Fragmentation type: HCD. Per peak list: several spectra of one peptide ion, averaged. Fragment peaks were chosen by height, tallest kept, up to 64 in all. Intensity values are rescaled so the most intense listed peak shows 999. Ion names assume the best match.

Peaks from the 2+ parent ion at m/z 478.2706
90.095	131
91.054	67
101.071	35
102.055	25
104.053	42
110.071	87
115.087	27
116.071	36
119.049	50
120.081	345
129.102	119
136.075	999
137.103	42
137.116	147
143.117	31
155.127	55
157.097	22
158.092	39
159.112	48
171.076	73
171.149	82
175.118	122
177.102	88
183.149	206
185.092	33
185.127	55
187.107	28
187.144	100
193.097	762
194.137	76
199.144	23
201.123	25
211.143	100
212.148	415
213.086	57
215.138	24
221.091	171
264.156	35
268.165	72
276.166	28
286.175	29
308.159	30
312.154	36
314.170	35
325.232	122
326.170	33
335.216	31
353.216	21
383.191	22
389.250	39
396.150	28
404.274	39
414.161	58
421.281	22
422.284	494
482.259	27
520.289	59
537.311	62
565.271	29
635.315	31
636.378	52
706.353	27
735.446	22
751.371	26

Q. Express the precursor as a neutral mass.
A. M = (m/z − 1.00728) × 2 = 954.527 Da.

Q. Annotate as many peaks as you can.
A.
136.075: Y immonium
137.116: y1-H2O
155.127: y1
171.149: internal VV-CO
183.149: internal PL-CO
185.092: internal DP-CO
193.097: a2
194.137: y2-H2O
199.144: internal VV
211.143: internal PL
212.148: y2
213.086: internal DP
221.091: b2
268.165: internal PLG
312.154: internal VDP
314.170: internal VVD
325.232: y3
326.170: internal DPL
383.191: internal DPLG
404.274: y4-H2O
422.284: y4
520.289: y5-NH3
537.311: y5
636.378: y6
735.446: y7

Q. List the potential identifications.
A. GYVVDPLGK[+8.0142]
How sure: secure

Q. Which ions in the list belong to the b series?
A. b2.

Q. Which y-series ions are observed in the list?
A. y1, y2, y3, y4, y5, y6 and y7.

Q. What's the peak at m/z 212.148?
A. That peak, m/z 212.148, is y2: the last 2 residues (GK), charge 1+.

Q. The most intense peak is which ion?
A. What appears at m/z 136.075 is Y immonium, namely the immonium ion of tyrosine.